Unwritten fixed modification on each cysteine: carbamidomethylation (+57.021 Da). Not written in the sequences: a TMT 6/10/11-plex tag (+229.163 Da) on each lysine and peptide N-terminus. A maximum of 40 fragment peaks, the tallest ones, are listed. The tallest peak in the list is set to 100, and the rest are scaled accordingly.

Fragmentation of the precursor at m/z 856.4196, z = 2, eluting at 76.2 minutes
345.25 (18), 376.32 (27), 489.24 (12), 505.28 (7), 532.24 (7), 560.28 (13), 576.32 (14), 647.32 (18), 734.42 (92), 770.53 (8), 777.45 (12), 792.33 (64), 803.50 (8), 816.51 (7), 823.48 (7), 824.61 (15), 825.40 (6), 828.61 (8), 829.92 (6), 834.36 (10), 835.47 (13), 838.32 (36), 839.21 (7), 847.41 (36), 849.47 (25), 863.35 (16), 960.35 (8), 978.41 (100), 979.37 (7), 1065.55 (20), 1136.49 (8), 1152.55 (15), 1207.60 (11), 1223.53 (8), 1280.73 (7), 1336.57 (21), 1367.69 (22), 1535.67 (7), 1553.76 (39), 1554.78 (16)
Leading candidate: DSGASTDDSAAEK [99%]
Elemental formula: C63[13C]8H116N16[15N]2O30; Protein: Plexin domain containing 2 (Plxdc2, A0ABK0LUU7); Protein's organism: Rattus norvegicus; Precursor neutral mass: 1710.825 Da
Assigned peaks: 345.25 is b1; 376.32 is y1; 489.24 is b3; 505.28 is y2; 532.24 is a4; 560.28 is b4; 576.32 is y3; 647.32 is b5 or y4; 734.42 is y5; 835.47 is a7; 847.41 is prec-H2O(2+); 849.47 is y6; 863.35 is b7; 960.35 is b8-H2O; 978.41 is b8; 979.37 is b8 isotope; 1065.55 is y8; 1136.49 is b10; 1152.55 is y9; 1207.60 is b11; 1223.53 is y10; 1280.73 is y11; 1336.57 is b12; 1367.69 is y12

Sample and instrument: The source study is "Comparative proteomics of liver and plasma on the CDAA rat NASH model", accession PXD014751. Sample from Rattus norvegicus. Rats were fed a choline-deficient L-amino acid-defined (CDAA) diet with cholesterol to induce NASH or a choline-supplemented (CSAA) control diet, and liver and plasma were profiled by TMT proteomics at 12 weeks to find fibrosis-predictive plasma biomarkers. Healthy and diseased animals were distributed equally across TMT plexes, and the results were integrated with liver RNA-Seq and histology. Sample details: strain: Han Wistar (RjHan:WI); time: 12 weeks on diet; diet: CDAA and CSAA animals mixed in one TMT plex. The digest was prepared with trypsin. Setup: Orbitrap Fusion Lumos, CID. MS2 resolution: low (0.5 m/z tolerance).